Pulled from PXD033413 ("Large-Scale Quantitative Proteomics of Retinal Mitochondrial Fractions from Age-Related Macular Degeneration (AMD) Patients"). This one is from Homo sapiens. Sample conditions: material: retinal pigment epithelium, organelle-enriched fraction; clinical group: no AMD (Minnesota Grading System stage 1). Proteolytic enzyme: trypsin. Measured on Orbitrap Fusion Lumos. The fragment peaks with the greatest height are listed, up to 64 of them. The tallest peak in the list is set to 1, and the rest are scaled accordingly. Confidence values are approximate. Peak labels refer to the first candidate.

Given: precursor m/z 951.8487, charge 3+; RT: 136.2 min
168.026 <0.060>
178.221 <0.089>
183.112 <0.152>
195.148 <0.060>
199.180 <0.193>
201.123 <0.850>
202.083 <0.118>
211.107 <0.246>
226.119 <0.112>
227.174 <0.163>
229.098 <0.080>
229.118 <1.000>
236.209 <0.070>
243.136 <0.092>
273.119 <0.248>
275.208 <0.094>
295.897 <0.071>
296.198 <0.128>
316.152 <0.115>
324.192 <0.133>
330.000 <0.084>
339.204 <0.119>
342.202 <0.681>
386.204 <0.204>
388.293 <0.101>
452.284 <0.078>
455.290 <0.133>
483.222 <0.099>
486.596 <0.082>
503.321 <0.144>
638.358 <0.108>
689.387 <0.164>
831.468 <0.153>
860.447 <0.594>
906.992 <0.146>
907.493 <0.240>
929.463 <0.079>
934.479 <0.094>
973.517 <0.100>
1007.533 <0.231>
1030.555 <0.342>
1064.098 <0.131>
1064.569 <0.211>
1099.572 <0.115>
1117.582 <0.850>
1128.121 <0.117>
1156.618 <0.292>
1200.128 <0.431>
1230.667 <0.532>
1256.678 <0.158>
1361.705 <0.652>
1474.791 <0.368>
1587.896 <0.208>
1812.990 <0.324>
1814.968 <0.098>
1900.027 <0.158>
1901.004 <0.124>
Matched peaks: {"199.180": "int IL-CO", "201.123": "a2", "202.083": "int NS", "211.107": "b2-H2O", "226.119": "int PQ", "227.174": "int IL", "229.118": "b2", "273.119": "int SGGA", "275.208": "y2", "324.192": "b3-H2O", "339.204": "int PQL", "342.202": "b3", "386.204": "int AINS", "388.293": "y3", "452.284": "int PQLL", "455.290": "b4", "503.321": "y4", "638.358": "b7-H2O", "689.387": "y6", "860.447": "y8", "906.992": "y17 2+", "907.493": "y17 2+ isotope", "973.517": "y9", "1007.533": "y19 2+", "1030.555": "y10", "1099.572": "y11-H2O", "1117.582": "y11", "1128.121": "y22 2+", "1156.618": "y23 2+", "1200.128": "y24 2+", "1230.667": "y12", "1256.678": "y25 2+", "1361.705": "y13", "1474.791": "y14", "1587.896": "y15", "1812.990": "y17", "1900.027": "y18"}
Candidate: EVILSGGAINSPQLLMLSGIGNADDLKK (99%)
Theoretical neutral mass: 2852.5317 Da
Cleavages seen: 20 of 27
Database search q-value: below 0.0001
From protein: Choline dehydrogenase, mitochondrial (CHDH, Q8NE62)
Location: 291-318
Measured neutral mass: 2852.524 Da
Order not fixed by the main ion series: E1-V2, G7-I9, P12-Q13, G21-N22, A23-D24